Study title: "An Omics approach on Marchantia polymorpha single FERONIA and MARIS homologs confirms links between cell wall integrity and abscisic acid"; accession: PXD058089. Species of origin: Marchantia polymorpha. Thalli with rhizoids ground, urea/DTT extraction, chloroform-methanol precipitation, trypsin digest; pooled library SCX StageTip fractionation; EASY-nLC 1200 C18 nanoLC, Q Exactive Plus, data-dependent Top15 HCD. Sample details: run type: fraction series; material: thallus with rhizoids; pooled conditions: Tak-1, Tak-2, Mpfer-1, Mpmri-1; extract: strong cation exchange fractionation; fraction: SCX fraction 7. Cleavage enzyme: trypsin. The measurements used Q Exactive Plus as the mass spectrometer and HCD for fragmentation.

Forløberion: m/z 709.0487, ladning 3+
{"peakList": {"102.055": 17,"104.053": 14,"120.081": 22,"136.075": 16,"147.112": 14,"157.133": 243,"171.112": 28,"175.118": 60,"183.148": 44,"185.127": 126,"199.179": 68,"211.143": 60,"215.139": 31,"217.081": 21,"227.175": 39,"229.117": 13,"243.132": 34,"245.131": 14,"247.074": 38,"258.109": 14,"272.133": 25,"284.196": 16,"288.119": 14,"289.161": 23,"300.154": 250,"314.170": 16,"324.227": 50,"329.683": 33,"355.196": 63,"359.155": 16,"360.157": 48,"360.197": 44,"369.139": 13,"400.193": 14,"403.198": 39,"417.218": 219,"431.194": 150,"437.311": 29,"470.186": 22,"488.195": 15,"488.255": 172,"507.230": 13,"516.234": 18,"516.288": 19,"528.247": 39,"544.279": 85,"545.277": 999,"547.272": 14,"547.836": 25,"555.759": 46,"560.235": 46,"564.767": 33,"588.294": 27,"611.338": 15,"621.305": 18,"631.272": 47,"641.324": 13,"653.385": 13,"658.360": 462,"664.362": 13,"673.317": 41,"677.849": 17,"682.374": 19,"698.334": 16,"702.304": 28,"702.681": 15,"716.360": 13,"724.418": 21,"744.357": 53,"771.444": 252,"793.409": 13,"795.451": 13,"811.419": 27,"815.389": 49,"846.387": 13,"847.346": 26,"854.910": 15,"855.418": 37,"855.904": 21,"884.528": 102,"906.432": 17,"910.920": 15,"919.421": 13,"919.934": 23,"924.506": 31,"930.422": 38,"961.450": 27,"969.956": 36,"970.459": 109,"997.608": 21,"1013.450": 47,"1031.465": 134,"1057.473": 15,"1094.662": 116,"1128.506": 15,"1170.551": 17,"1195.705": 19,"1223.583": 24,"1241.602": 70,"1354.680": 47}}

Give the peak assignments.
m/z 102.06: immonium E
m/z 104.05: immonium M
m/z 157.13: a2
m/z 171.11: internal-IG
m/z 175.12: y1
m/z 183.15: internal-PL-CO
m/z 185.13: b2
m/z 199.18: internal-LL-CO
m/z 211.14: internal-PL
m/z 215.14: internal-IE-CO
m/z 217.08: internal-DT
m/z 227.18: internal-LL
m/z 229.12: internal-ID
m/z 243.13: internal-IE
m/z 245.13: internal-MI
m/z 247.07: internal-DM
m/z 258.11: internal-AAD
m/z 272.13: y2-NH3
m/z 284.20: internal-LIG
m/z 288.12: internal-ADT
m/z 289.16: y2
m/z 300.15: b3
m/z 314.17: internal-IEA
m/z 324.23: internal-PLL
m/z 329.68: y7(2+)
m/z 359.16: internal-AADT
m/z 360.16: internal-IDM
m/z 360.20: y3
m/z 400.19: y4-NH3
m/z 403.20: a4
m/z 417.22: y4
m/z 431.19: b4
m/z 437.31: internal-PLLL
m/z 488.26: y5
m/z 528.25: y6-NH3
m/z 544.28: b5
m/z 545.28: y6
m/z 547.84: y11(2+)
m/z 658.36: y7
m/z 673.32: b6
m/z 716.36: a7
m/z 744.36: b7
m/z 771.44: y8
m/z 815.39: b8
m/z 884.53: y9
m/z 930.42: b9
m/z 997.61: y10
m/z 1013.45: b10-H2O
m/z 1031.47: b10
m/z 1094.66: y11
m/z 1195.71: y12
m/z 1223.58: b12-H2O
m/z 1241.60: b12
m/z 1354.68: b13

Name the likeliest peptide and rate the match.
AIDMIEAADTPLLLIGAGANR 99%

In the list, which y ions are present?
y1, y2, y3, y4, y5, y6, y7, y8, y9, y10, y11 and y12.